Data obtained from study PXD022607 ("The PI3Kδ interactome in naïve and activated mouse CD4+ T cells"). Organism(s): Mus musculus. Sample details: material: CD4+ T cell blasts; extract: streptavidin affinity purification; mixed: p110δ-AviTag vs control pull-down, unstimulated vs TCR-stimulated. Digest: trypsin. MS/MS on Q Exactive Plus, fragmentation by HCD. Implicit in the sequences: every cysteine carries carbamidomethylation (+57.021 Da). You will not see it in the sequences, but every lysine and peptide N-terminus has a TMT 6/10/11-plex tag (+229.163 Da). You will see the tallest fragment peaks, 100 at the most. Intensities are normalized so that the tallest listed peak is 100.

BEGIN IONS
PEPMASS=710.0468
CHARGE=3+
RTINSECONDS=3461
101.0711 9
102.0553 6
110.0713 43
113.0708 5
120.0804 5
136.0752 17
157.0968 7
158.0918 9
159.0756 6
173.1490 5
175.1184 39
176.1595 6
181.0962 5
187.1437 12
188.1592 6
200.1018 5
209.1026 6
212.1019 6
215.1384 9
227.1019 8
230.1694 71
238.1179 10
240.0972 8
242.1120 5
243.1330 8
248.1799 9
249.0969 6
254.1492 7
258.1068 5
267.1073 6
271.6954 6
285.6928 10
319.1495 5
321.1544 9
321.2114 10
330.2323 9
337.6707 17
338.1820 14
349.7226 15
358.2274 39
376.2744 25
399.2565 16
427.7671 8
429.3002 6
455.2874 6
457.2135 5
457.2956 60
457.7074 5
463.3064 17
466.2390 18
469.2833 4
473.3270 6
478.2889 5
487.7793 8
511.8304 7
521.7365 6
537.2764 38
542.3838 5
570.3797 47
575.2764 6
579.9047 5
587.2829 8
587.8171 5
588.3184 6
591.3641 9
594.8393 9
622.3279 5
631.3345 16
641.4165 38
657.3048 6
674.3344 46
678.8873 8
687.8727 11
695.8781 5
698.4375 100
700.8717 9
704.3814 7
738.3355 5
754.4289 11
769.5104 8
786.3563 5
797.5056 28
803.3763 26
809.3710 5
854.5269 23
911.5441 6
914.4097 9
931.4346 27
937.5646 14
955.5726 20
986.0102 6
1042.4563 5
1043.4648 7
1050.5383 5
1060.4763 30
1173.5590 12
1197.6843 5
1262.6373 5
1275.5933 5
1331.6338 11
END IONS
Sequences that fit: {"QVIAGVGTLEQEHAQYR": 0.99}
Matched intensity: 71%
Bond coverage: 16 of 16
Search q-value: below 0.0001
Protein: Ras GTPase-activating protein 3 (Rasa3, Q60790)
Protein's organism: Mus musculus
Annotation:
698.44  b5
230.17  intact tag
457.30  b2
570.38  b3
674.33  y5
110.07  Imm-H
358.23  b1
175.12  y1
537.28  y4
641.42  b4
1060.48  y8
797.51  b6
931.43  y7
803.38  y6
854.53  b7
955.57  b8
466.24  y3
136.08  Imm-Y
337.67  y5++
338.18  y2
937.56  b8-H2O
1173.56  y9
187.14  int. TL-CO
1331.63  y11
914.41  y7-NH3
215.14  int. TL
330.23  a1
158.09  y1-NH3
321.15  y2-NH3
101.07  Imm-Q
769.51  a6
243.13  int. LE
587.28  y9++
240.10  int. EQ-H2O
157.10  int. GV
102.06  Imm-E
521.74  y8-H2O++
209.10  int. HA
429.30  a2
657.30  y5-NH3
249.10  int. EH-H2O
267.11  int. EH
159.08  int. GT
457.71  y7-NH3++
258.11  int. EQ
200.10  int. AQ
542.38  a3
786.36  y6-NH3
457.21  y7-H2O++